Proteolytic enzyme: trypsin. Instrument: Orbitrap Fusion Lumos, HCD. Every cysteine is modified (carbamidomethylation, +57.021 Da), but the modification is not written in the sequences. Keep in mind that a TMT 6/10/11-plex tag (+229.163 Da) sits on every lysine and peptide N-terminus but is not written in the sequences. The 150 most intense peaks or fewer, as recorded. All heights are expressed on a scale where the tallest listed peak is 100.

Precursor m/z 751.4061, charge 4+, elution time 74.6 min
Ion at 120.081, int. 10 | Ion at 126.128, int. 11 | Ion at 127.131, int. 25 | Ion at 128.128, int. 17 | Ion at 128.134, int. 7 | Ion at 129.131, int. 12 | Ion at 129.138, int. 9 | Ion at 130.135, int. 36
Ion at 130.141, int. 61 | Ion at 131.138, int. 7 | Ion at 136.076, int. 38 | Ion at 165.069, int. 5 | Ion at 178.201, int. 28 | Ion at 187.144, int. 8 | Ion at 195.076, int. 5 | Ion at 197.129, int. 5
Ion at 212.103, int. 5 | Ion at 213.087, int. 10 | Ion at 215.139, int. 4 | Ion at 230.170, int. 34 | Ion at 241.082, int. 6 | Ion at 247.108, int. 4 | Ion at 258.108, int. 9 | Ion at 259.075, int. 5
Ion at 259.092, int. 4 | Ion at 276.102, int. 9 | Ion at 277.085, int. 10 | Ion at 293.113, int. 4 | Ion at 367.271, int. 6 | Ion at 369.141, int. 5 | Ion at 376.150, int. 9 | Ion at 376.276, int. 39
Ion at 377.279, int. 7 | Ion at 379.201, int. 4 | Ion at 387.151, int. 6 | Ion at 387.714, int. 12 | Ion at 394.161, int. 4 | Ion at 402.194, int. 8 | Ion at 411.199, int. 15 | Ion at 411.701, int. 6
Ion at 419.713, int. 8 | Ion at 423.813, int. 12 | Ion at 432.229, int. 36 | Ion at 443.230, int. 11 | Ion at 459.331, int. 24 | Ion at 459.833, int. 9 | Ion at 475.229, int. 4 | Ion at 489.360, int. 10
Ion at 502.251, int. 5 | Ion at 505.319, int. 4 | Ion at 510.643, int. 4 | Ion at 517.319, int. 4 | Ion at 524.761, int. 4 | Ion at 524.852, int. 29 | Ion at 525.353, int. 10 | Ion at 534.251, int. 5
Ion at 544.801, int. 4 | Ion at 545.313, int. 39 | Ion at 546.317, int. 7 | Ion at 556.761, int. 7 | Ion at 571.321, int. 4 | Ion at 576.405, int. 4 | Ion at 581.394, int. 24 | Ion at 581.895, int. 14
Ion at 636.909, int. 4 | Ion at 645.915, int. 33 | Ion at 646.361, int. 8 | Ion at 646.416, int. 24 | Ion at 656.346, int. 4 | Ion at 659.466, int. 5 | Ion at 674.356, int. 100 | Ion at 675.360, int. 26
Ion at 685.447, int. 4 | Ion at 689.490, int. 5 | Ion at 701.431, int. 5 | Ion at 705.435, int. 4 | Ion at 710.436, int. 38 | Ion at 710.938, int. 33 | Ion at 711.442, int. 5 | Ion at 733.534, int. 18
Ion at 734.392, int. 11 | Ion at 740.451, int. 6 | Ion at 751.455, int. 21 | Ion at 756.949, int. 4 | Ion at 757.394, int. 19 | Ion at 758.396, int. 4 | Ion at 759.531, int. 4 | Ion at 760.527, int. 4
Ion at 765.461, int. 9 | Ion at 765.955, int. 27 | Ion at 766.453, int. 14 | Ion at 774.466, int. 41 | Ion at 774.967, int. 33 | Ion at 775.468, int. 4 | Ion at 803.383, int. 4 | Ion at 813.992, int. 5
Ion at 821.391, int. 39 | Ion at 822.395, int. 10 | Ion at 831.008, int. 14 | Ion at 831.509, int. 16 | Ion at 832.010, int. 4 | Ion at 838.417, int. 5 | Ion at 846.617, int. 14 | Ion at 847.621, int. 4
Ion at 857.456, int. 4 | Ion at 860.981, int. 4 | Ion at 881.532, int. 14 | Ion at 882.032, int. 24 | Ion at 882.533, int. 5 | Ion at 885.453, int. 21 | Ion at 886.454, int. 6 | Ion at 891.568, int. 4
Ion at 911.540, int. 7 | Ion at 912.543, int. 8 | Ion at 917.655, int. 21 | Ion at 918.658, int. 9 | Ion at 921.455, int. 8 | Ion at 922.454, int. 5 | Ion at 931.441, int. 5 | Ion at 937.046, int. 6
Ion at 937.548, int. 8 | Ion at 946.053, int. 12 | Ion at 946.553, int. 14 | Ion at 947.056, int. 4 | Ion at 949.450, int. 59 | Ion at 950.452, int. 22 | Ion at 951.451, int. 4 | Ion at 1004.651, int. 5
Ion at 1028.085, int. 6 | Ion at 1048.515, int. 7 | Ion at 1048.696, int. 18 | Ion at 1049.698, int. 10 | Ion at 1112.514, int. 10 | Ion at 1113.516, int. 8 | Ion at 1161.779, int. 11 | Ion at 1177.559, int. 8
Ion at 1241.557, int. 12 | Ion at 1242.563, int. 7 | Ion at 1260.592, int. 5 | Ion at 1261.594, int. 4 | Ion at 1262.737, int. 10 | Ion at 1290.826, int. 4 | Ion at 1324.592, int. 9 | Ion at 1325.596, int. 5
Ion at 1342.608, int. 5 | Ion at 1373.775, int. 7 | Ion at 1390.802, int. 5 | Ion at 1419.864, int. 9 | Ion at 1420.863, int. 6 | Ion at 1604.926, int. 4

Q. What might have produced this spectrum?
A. SDLEM(ox)QYETLQEELMALKK
P(correct): 99%
Other possibilities: n/a

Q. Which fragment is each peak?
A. y1 at 376.276; y2 at 733.534; y2^2 at 367.271; y3 at 846.617; y3^2 at 423.813; y4 at 917.655; y4^2 at 459.331; y5 at 1048.696; y5^2 at 524.852; y6 at 1161.779; y6^2 at 581.394; y7 at 1290.826; y7^2 at 645.915; y8 at 1419.864; y8^2 at 710.436; y9^2 at 774.466; y10^2 at 831.008; y11^2 at 881.532; y12^2 at 946.053; b2 at 432.229; b3 at 545.313; b4 at 674.356; b5 at 821.391; b6 at 949.450; b7 at 1112.514; b8 at 1241.557; b9 at 1342.608; y7-H2O^2 at 636.909; y8-H2O^2 at 701.431; y9-H2O^2 at 765.461; y9-NH3^2 at 765.955; y12-H2O^2 at 937.046; y12-NH3^2 at 937.548; b4-H2O at 656.346; b5-CH4SO at 757.394; b5-H2O at 803.383; b6-CH4SO at 885.453; b6-H2O at 931.441; b7-CH4SO at 1048.515; b8-CH4SO at 1177.559; b9-H2O at 1324.592; a3 at 517.319; a4 at 646.361; a6 at 921.455; TL-CO internal at 187.144; TL-H2O internal at 197.129; TL internal at 215.139; EE-H2O internal at 241.082; QE internal at 258.108; EM(ox)-H2O internal at 259.075; EE internal at 259.092; M(ox)Q internal at 276.102; EM(ox) internal at 277.085; YE internal at 293.113; QEE-H2O internal at 369.141; YET-H2O internal at 376.150; QEE internal at 387.151; YET internal at 394.161; Imm-Y at 136.076; whole tag at 230.170; tag reporter at 126.128; tag reporter at 127.131; tag reporter at 128.128; tag reporter at 128.134; tag reporter at 129.131; tag reporter at 129.138; tag reporter at 130.135; tag reporter at 130.141; tag reporter at 131.138; y1 iso1 at 377.279; y4^2 iso1 at 459.833; y5^2 iso1 at 525.353; b3 iso1 at 546.317; y6^2 iso1 at 581.895; y7^2 iso1 at 646.416; b4 iso1 at 675.360; y8^2 iso1 at 710.938; y8^2 iso2 at 711.442; b5-CH4SO iso1 at 758.396; y9-NH3^2 iso1 at 766.453; y9^2 iso1 at 774.967; y9^2 iso2 at 775.468; b5 iso1 at 822.395; y10^2 iso1 at 831.509; y10^2 iso2 at 832.010; y3 iso1 at 847.621; y11^2 iso1 at 882.032; y11^2 iso2 at 882.533; b6-CH4SO iso1 at 886.454; y4 iso1 at 918.658; a6 iso1 at 922.454; y12^2 iso1 at 946.553; y12^2 iso2 at 947.056; b6 iso1 at 950.452; b6 iso2 at 951.451; y5 iso1 at 1049.698; b7 iso1 at 1113.516; b8 iso1 at 1242.563; b9-H2O iso1 at 1325.596; y8 iso1 at 1420.863

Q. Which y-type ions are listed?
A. y1, y2, y3, y4, y5, y6, y7, y8, y9, y10, y11 and y12.